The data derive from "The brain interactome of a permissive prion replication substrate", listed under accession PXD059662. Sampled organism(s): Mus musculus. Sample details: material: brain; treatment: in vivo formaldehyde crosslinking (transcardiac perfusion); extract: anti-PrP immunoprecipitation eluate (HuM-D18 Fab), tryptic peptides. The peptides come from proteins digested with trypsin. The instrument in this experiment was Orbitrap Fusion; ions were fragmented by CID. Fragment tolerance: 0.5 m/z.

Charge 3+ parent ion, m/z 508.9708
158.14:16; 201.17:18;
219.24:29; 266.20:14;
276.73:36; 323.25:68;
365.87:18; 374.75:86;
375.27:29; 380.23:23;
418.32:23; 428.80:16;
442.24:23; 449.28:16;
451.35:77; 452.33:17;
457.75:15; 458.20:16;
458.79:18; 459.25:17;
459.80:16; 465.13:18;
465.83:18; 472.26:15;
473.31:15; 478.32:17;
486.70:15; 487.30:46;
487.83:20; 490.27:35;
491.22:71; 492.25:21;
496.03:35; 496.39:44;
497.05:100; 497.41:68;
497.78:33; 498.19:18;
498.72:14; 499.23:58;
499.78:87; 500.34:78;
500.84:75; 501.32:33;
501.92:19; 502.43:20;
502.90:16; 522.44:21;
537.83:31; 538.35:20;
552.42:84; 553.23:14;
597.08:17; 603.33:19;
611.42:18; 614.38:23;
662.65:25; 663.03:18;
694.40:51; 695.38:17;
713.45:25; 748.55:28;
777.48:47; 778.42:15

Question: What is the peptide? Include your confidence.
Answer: (itraq8)-QGLSSPVTK(itraq8)
Conf.: fairly confident

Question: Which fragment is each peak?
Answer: 276.73 y2++, 374.75 y4++, 418.32 y5++, 451.35 y1+, 452.33 y1+ iso1, 487.30 b7++, 490.27 b2+, 537.83 b8++, 552.42 y2+, 553.23 y2+ iso1, 603.33 b3+, 748.55 y4+, 777.48 b5+, 778.42 b5+ iso1

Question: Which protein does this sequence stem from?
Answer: Anti-lox-1 15C4 light chain (A0A097PUG4), residues 223 to 231 (shared; other genes: 1).